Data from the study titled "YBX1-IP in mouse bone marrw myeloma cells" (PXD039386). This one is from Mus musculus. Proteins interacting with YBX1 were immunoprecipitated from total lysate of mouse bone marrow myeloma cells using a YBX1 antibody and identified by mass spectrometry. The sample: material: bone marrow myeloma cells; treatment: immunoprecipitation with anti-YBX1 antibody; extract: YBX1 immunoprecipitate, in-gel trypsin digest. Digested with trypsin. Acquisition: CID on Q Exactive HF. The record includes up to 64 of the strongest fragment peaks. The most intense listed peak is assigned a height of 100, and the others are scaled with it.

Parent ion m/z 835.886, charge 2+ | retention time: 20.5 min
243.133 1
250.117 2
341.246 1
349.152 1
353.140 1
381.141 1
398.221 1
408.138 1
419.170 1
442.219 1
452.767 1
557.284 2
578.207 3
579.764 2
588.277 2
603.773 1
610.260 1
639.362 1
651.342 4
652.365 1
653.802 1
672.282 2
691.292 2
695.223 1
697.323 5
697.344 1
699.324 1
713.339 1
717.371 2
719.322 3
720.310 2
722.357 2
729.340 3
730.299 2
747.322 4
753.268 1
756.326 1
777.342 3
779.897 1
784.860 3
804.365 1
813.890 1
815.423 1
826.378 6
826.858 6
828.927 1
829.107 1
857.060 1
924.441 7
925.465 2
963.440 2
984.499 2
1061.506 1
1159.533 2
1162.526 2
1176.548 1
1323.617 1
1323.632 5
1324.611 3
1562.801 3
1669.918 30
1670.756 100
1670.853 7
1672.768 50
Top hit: [+57.0215]-GYAFNHSADFETVR
Confidence: 0.35
Annotation: 651.34 (y5) | 924.44 (y8) | 1061.51 (y9) | 588.28 (y10 2+) | 697.32 (y12 2+) | 349.15 (b3) | 610.26 (b5) | 747.32 (b6) | 579.76 (y10-NH3 2+) | 730.30 (b6-NH3) | 250.12 (a2) | 719.32 (a6) | 1670.76 (parent)